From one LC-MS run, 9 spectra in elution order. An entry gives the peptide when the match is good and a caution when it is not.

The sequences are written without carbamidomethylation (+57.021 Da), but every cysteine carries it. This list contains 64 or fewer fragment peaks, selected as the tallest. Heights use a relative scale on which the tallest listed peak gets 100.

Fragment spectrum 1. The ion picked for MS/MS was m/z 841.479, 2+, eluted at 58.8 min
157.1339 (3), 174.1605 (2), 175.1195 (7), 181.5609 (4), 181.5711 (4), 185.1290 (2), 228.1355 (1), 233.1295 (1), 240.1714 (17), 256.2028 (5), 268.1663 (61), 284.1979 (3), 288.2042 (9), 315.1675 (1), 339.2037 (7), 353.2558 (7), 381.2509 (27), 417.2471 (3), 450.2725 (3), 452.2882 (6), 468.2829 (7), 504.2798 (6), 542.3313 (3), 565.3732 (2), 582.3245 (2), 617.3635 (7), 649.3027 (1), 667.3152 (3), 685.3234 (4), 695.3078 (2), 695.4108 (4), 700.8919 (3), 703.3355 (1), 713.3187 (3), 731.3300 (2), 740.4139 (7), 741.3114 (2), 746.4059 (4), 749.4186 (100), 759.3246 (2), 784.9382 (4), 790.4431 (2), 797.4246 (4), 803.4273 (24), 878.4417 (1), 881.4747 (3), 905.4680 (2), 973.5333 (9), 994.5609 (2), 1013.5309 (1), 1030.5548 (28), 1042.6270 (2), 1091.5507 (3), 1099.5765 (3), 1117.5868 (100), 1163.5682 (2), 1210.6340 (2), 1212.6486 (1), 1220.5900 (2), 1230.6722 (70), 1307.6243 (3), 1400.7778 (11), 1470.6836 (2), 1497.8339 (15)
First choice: IAPK[+42.0106]ISGK[+42.0106]GELSELR
Confidence: 90%
Annotated peaks: 175.1195 = y1 | 288.2042 = y2 | 417.2471 = y3 | 504.2798 = y4 | 617.3635 = y5 | 746.4059 = y6 | 803.4273 = y7 | 973.5333 = y8 | 1030.5548 = y9 | 1117.5868 = y10 | 1230.6722 = y11 | 1400.7778 = y12 | 700.8919 = y12^2 | 1497.8339 = y13 | 749.4186 = y13^2 | 784.9382 = y14^2 | 185.1290 = b2 | 452.2882 = b4 | 565.3732 = b5 | 1013.5309 = y9-NH3 | 1099.5765 = y10-H2O | 740.4139 = y13-H2O^2 | 157.1339 = a2 | 228.1355 = int(GK[+42.0106]) | 240.1714 = int(PK[+42.0106]-CO) | 256.2028 = int(K[+42.0106]I-CO) | 268.1663 = int(PK[+42.0106]) | 284.1979 = int(K[+42.0106]I) | 315.1675 = int(SGK[+42.0106]) | 339.2037 = int(APK[+42.0106]) | 381.2509 = int(PK[+42.0106]I) | 468.2829 = int(PK[+42.0106]IS) | 695.4108 = int(PK[+42.0106]ISGK[+42.0106])

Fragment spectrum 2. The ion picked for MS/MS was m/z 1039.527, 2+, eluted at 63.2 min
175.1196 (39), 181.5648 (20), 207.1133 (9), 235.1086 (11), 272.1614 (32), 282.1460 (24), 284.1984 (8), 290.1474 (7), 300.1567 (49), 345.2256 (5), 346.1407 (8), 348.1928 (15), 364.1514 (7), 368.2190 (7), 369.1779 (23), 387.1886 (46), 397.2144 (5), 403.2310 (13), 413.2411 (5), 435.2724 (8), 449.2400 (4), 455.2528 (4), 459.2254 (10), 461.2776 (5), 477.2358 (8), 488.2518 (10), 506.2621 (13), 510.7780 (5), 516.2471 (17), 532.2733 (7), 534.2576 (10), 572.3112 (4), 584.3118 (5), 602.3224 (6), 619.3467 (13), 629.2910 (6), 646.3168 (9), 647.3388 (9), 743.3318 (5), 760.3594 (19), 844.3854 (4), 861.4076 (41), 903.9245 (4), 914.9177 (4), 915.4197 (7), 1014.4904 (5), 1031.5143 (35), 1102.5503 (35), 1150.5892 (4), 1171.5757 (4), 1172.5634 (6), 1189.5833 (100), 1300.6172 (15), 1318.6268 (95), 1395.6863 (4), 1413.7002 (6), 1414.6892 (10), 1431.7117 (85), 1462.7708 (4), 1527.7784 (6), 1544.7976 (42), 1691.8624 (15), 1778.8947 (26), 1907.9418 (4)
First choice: K[+42.0106]ESFLLESAK[+42.0106]TNNELDR
Confidence: 90%
Annotated peaks: 175.1196 = y1 | 290.1474 = y2 | 403.2310 = y3 | 532.2733 = y4 | 646.3168 = y5 | 760.3594 = y6 | 861.4076 = y7 | 1031.5143 = y8 | 1102.5503 = y9 | 1189.5833 = y10 | 1318.6268 = y11 | 1431.7117 = y12 | 1544.7976 = y13 | 1691.8624 = y14 | 1778.8947 = y15 | 1907.9418 = y16 | 300.1567 = b2 | 387.1886 = b3 | 534.2576 = b4 | 647.3388 = b5 | 629.2910 = y5-NH3 | 743.3318 = y6-NH3 | 844.3854 = y7-NH3 | 1014.4904 = y8-NH3 | 1171.5757 = y10-H2O | 1172.5634 = y10-NH3 | 1300.6172 = y11-H2O | 1413.7002 = y12-H2O | 1414.6892 = y12-NH3 | 1527.7784 = y13-NH3 | 282.1460 = b2-H2O | 369.1779 = b3-H2O | 516.2471 = b4-H2O | 272.1614 = a2 | 506.2621 = a4 | 619.3467 = a5 | 207.1133 = int(SF-CO) | 235.1086 = int(SF) | 346.1407 = int(ESF-H2O) | 348.1928 = int(SFL) | 364.1514 = int(ESF) | 461.2776 = int(SFLL) | 477.2358 = int(ESFL)

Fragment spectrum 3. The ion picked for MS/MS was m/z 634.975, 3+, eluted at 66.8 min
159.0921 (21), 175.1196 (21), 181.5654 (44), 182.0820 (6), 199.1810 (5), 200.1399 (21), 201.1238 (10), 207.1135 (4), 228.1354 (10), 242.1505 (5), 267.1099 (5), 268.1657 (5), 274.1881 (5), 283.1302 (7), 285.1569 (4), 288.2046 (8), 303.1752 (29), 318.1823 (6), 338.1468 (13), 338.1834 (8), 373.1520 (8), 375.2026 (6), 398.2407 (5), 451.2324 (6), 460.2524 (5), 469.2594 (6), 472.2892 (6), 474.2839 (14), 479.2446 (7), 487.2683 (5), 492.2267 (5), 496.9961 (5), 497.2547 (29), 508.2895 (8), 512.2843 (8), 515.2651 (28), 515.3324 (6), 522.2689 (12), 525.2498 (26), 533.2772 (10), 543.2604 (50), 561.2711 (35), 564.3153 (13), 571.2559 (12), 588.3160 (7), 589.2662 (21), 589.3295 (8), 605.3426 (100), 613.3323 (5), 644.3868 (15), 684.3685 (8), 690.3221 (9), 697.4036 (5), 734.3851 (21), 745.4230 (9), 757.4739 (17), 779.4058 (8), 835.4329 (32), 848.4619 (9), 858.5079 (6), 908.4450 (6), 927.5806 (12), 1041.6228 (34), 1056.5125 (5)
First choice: ADWFK[+42.0106]GSSFTEPK[+42.0106]YR
Confidence: 90%
Annotated peaks: 175.1196 = y1 | 338.1834 = y2 | 508.2895 = y3 | 605.3426 = y4 | 303.1752 = y4^2 | 734.3851 = y5 | 835.4329 = y6 | 373.1520 = b3 | 690.3221 = b5 | 588.3160 = y4-NH3 | 375.2026 = int(FK[+42.0106]G) | 159.0921 = immonium W

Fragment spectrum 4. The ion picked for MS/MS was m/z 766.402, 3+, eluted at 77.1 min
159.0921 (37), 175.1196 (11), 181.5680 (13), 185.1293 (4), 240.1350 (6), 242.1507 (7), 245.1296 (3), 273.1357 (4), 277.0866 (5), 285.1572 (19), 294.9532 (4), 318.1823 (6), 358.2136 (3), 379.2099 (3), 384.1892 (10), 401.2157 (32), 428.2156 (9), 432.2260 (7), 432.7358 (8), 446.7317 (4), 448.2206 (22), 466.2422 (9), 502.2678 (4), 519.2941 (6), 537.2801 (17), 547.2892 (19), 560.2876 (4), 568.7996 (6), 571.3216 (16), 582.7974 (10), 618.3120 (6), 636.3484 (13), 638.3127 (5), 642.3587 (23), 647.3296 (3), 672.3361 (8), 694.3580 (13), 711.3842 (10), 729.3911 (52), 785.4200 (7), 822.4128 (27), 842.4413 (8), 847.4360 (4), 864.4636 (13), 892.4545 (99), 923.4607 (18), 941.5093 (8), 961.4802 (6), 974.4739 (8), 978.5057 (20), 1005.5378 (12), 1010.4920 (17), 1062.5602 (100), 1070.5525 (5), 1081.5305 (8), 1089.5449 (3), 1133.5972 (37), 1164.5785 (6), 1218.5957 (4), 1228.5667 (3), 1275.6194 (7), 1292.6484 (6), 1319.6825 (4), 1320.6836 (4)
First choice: K[+42.0106]NYVFK[+42.0106]NWAGIYSAK[+42.0106]PER
Confidence: 85%
Annotated peaks: 175.1196 = y1 | 401.2157 = y3 | 571.3216 = y4 | 642.3587 = y5 | 729.3911 = y6 | 892.4545 = y7 | 446.7317 = y7^2 | 1005.5378 = y8 | 1062.5602 = y9 | 1133.5972 = y10 | 1319.6825 = y11 | 285.1572 = b2 | 448.2206 = b3 | 547.2892 = b4 | 694.3580 = b5 | 864.4636 = b6 | 432.7358 = b6^2 | 978.5057 = b7 | 1164.5785 = b8 | 582.7974 = b8^2 | 618.3120 = b9^2 | 1292.6484 = b10 | 384.1892 = y3-NH3 | 711.3842 = y6-H2O | 847.4360 = b6-NH3 | 961.4802 = b7-NH3 | 1218.5957 = b9-NH3 | 1275.6194 = b10-NH3 | 638.3127 = b10-NH3^2 | 519.2941 = a4 | 242.1507 = int(AK[+42.0106]) | 318.1823 = int(FK[+42.0106]) | 432.2260 = int(FK[+42.0106]N) | 159.0921 = immonium W | 1320.6836 = y11 M+1

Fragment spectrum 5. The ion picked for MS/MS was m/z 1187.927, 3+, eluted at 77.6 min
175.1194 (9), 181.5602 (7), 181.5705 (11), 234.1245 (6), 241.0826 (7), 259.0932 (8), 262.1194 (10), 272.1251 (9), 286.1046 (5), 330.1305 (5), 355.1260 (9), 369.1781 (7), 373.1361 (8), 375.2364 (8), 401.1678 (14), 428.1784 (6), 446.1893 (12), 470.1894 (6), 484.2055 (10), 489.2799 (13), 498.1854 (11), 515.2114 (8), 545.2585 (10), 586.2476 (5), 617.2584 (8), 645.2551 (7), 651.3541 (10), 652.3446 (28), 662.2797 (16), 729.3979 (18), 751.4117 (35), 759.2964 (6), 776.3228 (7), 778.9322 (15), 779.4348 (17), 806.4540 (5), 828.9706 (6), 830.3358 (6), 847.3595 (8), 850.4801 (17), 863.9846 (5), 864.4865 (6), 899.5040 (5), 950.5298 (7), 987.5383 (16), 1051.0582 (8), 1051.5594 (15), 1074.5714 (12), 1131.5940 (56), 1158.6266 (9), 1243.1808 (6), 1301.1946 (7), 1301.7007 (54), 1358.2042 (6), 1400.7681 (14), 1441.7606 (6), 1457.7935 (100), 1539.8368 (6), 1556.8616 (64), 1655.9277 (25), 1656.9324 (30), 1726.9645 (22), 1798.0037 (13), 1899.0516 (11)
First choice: AAEENFNADDK[+42.0106]TISDTAAVVGVK[+42.0106]GSHVVYNSIR
Confidence: 90%
Annotated peaks: 175.1194 = y1 | 375.2364 = y3 | 489.2799 = y4 | 652.3446 = y5 | 751.4117 = y6 | 850.4801 = y7 | 987.5383 = y8 | 1074.5714 = y9 | 1131.5940 = y10 | 1301.7007 = y11 | 651.3541 = y11^2 | 1400.7681 = y12 | 1457.7935 = y13 | 729.3979 = y13^2 | 1556.8616 = y14 | 778.9322 = y14^2 | 1655.9277 = y15 | 1726.9645 = y16 | 863.9846 = y16^2 | 1798.0037 = y17 | 899.5040 = y17^2 | 1899.0516 = y18 | 1051.0582 = y20^2 | 1243.1808 = y23^2 | 1358.2042 = y25^2 | 272.1251 = b3 | 401.1678 = b4 | 515.2114 = b5 | 662.2797 = b6 | 776.3228 = b7 | 847.3595 = b8 | 1539.8368 = y14-NH3 | 498.1854 = b5-NH3 | 645.2551 = b6-NH3 | 759.2964 = b7-NH3 | 830.3358 = b8-NH3 | 234.1245 = int(NF-CO) | 241.0826 = int(EE-H2O) | 259.0932 = int(EE) | 262.1194 = int(NF) | 330.1305 = int(AEE) | 355.1260 = int(EEN-H2O) | 373.1361 = int(EEN) | 779.4348 = y14^2 M+1 | 864.4865 = y16^2 M+1 | 1051.5594 = y20^2 M+1 | 1656.9324 = y15 M+1

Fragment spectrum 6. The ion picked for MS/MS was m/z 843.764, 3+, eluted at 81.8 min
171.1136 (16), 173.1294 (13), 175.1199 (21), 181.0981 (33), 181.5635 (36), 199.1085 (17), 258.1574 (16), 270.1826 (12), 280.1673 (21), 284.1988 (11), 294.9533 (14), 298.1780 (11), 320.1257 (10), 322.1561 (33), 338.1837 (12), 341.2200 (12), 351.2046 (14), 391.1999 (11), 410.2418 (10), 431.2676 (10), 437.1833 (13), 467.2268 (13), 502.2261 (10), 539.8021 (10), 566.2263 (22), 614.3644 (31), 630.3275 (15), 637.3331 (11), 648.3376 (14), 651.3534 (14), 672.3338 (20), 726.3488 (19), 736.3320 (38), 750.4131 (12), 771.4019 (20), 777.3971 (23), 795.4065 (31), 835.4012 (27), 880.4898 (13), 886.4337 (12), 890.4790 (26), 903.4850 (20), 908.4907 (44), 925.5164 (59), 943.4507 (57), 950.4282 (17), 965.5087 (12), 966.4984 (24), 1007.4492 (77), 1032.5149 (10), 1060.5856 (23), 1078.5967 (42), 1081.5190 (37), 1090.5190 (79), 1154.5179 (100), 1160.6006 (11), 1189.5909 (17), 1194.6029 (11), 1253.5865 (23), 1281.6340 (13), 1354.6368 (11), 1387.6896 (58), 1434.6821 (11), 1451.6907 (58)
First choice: LGSK[+42.0106]GYFIK[+42.0106]PTVFGDVK[+42.0106]EDM[+15.9949]R
Confidence: 75%
Annotated peaks: 175.1199 = y1 | 322.1561 = y2 | 437.1833 = y3 | 566.2263 = y4 | 736.3320 = y5 | 835.4012 = y6 | 950.4282 = y7 | 1007.4492 = y8 | 1154.5179 = y9 | 1253.5865 = y10 | 1354.6368 = y11 | 1451.6907 = y12 | 726.3488 = y12^2 | 171.1136 = b2 | 648.3376 = b6 | 795.4065 = b7 | 908.4907 = b8 | 1078.5967 = b9 | 539.8021 = b9^2 | 258.1574 = y2-CH4SO | 502.2261 = y4-CH4SO | 672.3338 = y5-CH4SO | 771.4019 = y6-CH4SO | 886.4337 = y7-CH4SO | 943.4507 = y8-CH4SO | 1090.5190 = y9-CH4SO | 1189.5909 = y10-CH4SO | 1387.6896 = y12-CH4SO | 410.2418 = b4-H2O | 630.3275 = b6-H2O | 777.3971 = b7-H2O | 890.4790 = b8-H2O | 1060.5856 = b9-H2O | 880.4898 = a8 | 181.0981 = int(PT-H2O) | 199.1085 = int(PT) | 270.1826 = int(VK[+42.0106]) | 280.1673 = int(PTV-H2O) | 284.1988 = int(IK[+42.0106]) | 298.1780 = int(PTV) | 320.1257 = int(FGD) | 391.1999 = int(K[+42.0106]GY) | 431.2676 = int(FIK[+42.0106])

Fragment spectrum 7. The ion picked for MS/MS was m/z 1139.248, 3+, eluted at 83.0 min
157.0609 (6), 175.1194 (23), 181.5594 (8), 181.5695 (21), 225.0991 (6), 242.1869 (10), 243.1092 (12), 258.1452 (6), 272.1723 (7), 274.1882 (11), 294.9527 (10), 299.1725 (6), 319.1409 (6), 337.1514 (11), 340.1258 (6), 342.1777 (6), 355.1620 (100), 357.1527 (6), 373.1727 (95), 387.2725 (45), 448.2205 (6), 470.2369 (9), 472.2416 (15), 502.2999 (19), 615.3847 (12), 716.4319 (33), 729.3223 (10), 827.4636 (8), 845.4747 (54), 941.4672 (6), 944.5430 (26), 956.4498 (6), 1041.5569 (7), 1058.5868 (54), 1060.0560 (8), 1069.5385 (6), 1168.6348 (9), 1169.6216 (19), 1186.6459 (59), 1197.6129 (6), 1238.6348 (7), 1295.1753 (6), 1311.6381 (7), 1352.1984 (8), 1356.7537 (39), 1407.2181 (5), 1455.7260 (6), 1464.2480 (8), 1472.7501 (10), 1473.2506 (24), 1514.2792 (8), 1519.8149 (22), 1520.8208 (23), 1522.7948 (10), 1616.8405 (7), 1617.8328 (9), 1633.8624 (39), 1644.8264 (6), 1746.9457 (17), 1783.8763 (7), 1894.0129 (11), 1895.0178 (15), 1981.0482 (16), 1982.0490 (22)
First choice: DSK[+42.0106]VNQNLLEDHSFINYK[+42.0106]QNVETLDIVR
Confidence: 90%
Annotated peaks: 175.1194 = y1 | 274.1882 = y2 | 387.2725 = y3 | 502.2999 = y4 | 615.3847 = y5 | 716.4319 = y6 | 845.4747 = y7 | 944.5430 = y8 | 1058.5868 = y9 | 1186.6459 = y10 | 1356.7537 = y11 | 1519.8149 = y12 | 1633.8624 = y13 | 1746.9457 = y14 | 1894.0129 = y15 | 1981.0482 = y16 | 1472.7501 = y24^2 | 373.1727 = b3 | 472.2416 = b4 | 941.4672 = b8 | 827.4636 = y7-H2O | 1041.5569 = y9-NH3 | 1168.6348 = y10-H2O | 1169.6216 = y10-NH3 | 1616.8405 = y13-NH3 | 1407.2181 = y23-NH3^2 | 355.1620 = b3-H2O | 225.0991 = int(HS) | 243.1092 = int(NQ) | 258.1452 = int(SK[+42.0106]) | 299.1725 = int(K[+42.0106]Q) | 340.1258 = int(DHS) | 342.1777 = int(VNQ) | 357.1527 = int(NQN) | 448.2205 = int(NYK[+42.0106]) | 470.2369 = int(NQNL) | 1473.2506 = y24^2 M+1 | 1520.8208 = y12 M+1 | 1617.8328 = y13-NH3 M+1 | 1895.0178 = y15 M+1 | 1982.0490 = y16 M+1

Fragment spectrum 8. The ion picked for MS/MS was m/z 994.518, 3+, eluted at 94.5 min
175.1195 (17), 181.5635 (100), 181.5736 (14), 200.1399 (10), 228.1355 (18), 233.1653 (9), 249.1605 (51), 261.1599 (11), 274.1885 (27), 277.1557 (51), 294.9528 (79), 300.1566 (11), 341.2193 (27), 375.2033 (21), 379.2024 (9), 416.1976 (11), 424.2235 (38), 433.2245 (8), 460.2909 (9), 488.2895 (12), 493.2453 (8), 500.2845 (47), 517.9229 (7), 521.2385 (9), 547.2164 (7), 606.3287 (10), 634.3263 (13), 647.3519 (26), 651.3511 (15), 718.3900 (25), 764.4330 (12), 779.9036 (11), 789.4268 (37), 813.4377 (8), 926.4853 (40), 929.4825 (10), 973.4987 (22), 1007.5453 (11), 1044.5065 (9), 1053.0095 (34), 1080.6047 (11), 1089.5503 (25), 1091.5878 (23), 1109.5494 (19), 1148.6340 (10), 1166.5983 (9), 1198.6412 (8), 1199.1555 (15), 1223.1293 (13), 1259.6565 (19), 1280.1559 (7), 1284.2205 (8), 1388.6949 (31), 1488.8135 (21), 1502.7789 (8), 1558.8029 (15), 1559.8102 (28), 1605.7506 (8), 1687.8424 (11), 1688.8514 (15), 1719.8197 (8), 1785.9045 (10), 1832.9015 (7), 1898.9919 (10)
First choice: IYFLNLICSK[+42.0106]EGIEK[+42.0106]YHAAFPEVR
Confidence: 90%
Annotated peaks: 175.1195 = y1 | 274.1885 = y2 | 500.2845 = y4 | 647.3519 = y5 | 718.3900 = y6 | 789.4268 = y7 | 926.4853 = y8 | 1089.5503 = y9 | 1259.6565 = y10 | 1388.6949 = y11 | 1558.8029 = y13 | 779.9036 = y13^2 | 1687.8424 = y14 | 929.4825 = y15^2 | 1053.0095 = y17^2 | 1109.5494 = y18^2 | 1223.1293 = y20^2 | 277.1557 = b2 | 424.2235 = b3 | 651.3511 = b5 | 764.4330 = b6 | 1044.5065 = y17-NH3^2 | 634.3263 = b5-NH3 | 249.1605 = a2 | 200.1399 = int(LN-CO) | 228.1355 = int(LN) | 233.1653 = int(FL-CO) | 261.1599 = int(FL) | 300.1566 = int(K[+42.0106]E) | 341.2193 = int(LNL) | 375.2033 = int(FLN) | 488.2895 = int(FLNL) | 547.2164 = int(CSK[+42.0106]E) | 1559.8102 = y13 M+1 | 1688.8514 = y14 M+1

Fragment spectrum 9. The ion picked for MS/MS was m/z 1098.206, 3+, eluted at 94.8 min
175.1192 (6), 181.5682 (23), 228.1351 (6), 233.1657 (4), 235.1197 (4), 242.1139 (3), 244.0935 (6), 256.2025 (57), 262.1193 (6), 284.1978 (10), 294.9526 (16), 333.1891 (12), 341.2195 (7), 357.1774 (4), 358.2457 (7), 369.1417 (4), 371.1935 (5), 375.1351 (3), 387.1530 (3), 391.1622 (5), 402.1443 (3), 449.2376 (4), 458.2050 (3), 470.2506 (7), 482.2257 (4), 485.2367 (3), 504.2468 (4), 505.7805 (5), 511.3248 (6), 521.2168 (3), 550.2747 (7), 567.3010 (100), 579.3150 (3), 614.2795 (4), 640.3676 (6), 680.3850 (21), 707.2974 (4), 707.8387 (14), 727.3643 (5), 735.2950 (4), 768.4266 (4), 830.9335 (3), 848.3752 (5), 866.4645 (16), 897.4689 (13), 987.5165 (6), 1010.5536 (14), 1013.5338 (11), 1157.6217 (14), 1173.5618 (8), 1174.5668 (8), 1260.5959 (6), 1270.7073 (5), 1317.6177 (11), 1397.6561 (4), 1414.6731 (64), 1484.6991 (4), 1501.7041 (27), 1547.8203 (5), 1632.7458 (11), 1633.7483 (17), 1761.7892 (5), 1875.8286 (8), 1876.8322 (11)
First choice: K[+42.0106]IGK[+42.0106]EQELFLFNEMSPGSCFWLPHGTR
Confidence: 75%
Also possible: [+42.0106]-KIGK[+42.0106]EQELFLFNEMSPGSCFWLPHGTR, 15%
Annotated peaks (first sequence): 175.1192 = y1 | 333.1891 = y3 | 470.2506 = y4 | 567.3010 = y5 | 680.3850 = y6 | 866.4645 = y7 | 1013.5338 = y8 | 1173.5618 = y9 | 1260.5959 = y10 | 1317.6177 = y11 | 1414.6731 = y12 | 707.8387 = y12^2 | 1501.7041 = y13 | 1632.7458 = y14 | 1761.7892 = y15 | 1875.8286 = y16 | 284.1978 = b2 | 341.2195 = b3 | 511.3248 = b4 | 640.3676 = b5 | 768.4266 = b6 | 897.4689 = b7 | 449.2376 = b7^2 | 1010.5536 = b8 | 505.7805 = b8^2 | 1157.6217 = b9 | 579.3150 = b9^2 | 1270.7073 = b10 | 830.9335 = b13^2 | 550.2747 = y5-NH3 | 1397.6561 = y12-NH3 | 256.2025 = a2 | 228.1351 = int(GK[+42.0106]) | 235.1197 = int(PH) | 242.1139 = int(SPG) | 244.0935 = int(NE) | 262.1193 = int(FN) | 357.1774 = int(GK[+42.0106]E) | 369.1417 = int(EQE-H2O) | 371.1935 = int(QEL) | 375.1351 = int(NEM) | 387.1530 = int(EQE) | 391.1622 = int(FNE) | 402.1443 = int(PGSC) | 485.2367 = int(GK[+42.0106]EQ) | 504.2468 = int(LFNE) | 735.2950 = int(PGSCFW) | 1174.5668 = y9 M+1 | 1633.7483 = y14 M+1 | 1876.8322 = y16 M+1

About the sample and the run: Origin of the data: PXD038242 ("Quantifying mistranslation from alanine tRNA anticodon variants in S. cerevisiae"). The sample material stems from Saccharomyces cerevisiae. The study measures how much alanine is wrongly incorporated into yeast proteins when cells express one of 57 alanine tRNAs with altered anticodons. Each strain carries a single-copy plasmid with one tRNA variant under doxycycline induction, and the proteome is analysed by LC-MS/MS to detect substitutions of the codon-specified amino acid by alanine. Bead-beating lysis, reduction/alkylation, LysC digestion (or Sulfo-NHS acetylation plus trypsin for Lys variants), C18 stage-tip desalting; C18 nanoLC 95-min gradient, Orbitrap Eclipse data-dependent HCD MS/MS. Digestion enzyme: trypsin. Fragmentation: HCD; instrument: Orbitrap Eclipse.